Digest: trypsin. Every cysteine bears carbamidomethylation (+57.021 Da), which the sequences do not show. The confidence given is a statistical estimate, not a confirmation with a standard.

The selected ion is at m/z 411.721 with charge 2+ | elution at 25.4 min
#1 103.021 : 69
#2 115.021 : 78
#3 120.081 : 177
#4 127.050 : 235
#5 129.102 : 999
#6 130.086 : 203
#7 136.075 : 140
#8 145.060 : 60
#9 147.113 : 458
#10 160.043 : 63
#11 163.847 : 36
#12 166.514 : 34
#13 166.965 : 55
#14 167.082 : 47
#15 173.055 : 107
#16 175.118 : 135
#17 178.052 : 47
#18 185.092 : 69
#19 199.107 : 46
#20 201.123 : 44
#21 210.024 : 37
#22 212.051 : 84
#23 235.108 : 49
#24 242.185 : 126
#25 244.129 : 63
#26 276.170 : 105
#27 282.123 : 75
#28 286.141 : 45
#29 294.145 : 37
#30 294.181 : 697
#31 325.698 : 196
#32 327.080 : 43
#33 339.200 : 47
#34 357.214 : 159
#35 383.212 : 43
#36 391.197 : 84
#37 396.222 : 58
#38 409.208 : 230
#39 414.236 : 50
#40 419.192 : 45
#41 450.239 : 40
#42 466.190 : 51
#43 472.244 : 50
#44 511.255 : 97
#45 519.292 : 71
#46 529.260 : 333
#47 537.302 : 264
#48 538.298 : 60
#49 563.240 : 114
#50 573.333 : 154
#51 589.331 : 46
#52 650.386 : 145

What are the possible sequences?
GDLKDFK (confidence 99%)

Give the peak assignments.
120.08 immonium F; 129.10 y1-H2O+; 130.09 y1-NH3+; 145.06 a2+; 147.11 y1+; 173.06 b2+; 199.11 b4-NH3++; 242.19 internal-LK; 244.13 internal-KD; 276.17 y2-H2O+; 286.14 b3+; 294.18 y2+; 325.70 y5++; 357.21 internal-DLK; 383.21 y6++; 391.20 y3-H2O+; 396.22 b4-H2O+; 409.21 y3+; 414.24 b4+; 511.26 b5-H2O+; 519.29 y4-H2O+; 529.26 b5+; 537.30 y4+; 650.39 y5+